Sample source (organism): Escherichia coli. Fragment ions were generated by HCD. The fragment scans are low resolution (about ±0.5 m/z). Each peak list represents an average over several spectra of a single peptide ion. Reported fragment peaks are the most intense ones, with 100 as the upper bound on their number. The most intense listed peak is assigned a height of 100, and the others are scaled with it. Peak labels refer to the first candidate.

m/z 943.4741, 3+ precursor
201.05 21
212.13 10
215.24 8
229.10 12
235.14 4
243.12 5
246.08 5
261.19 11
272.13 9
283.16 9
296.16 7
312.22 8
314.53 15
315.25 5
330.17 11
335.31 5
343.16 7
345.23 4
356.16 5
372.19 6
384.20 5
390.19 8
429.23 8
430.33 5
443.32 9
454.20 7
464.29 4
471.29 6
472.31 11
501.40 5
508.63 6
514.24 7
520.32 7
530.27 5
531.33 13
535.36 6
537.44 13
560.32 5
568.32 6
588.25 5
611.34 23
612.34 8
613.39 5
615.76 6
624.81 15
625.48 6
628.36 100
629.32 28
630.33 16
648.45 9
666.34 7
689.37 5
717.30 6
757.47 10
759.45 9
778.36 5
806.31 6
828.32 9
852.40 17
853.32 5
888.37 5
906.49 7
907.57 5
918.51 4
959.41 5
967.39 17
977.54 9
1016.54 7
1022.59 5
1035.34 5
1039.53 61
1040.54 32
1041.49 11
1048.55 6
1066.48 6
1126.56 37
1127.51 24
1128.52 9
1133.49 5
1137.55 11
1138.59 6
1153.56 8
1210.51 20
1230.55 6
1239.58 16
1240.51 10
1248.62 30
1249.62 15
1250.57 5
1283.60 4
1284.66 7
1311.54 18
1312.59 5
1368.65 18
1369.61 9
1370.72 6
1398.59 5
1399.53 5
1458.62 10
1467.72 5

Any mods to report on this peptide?
Yes, the peptide is modified: a heavy SILAC label on L3 and carbamidomethylation on C25.

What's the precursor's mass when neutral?
Computed: 2827.400 Da. Method: (m/z − 1.00728) × 3.

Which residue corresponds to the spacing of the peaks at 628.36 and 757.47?
The step is 129.11; glutamate (E) has residue mass 129.04 and matches it.

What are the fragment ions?
201.05 = b2; 335.31 = y2; 514.24 = y4-NH3; 520.32 = y9(2+); 531.33 = y4; 560.32 = b5-NH3; 611.34 = y5-NH3; 612.34 = y5-NH3+i; 624.81 = b12(2+); 628.36 = y5; 629.32 = y5+i; 648.45 = b6; 757.47 = y6; 759.45 = b7-H2O; 828.32 = y7; 852.40 = b16(2+); 906.49 = b8; 907.57 = b8+i; 977.54 = b9; 1016.54 = b10-H2O; 1039.53 = y9; 1040.54 = y9+i; 1126.56 = y10; 1127.51 = y10+i; 1239.58 = y11; 1240.51 = y11+i; 1248.62 = b12; 1249.62 = b12+i; 1368.65 = y12; 1369.61 = y12+i; 1467.72 = y13

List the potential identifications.
EAL[Label:13C(6)]EKAEEAGVDLVEISPNAEPPVC[Carbamidomethyl]R
How sure: near certain, 98%

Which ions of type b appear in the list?
b2, b6, b8, b9, b12 and b16.